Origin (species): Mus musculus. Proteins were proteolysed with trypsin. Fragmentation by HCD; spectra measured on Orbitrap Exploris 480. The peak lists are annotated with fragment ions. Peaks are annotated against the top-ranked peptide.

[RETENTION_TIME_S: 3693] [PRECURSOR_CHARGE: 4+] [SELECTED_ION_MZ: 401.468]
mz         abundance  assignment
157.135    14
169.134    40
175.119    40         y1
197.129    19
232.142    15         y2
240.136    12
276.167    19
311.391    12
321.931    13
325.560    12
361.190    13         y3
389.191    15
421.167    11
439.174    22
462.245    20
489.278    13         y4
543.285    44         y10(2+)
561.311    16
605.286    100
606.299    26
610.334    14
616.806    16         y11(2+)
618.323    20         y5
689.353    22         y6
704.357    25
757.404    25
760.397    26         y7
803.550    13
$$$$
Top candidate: LEKFPDLAAEKEGR
Estimated probability: 0.99
Alternatives: nothing close
Modifications: none | Elemental formula: C71H115N19O23 | Monoisotopic mass: 1601.8413 Da | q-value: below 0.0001 | From protein: Coiled-coil domain-containing protein 25 (Ccdc25, Q78PG9) | Protein's organism: Mus musculus | Precursor neutral mass: 1601.843 Da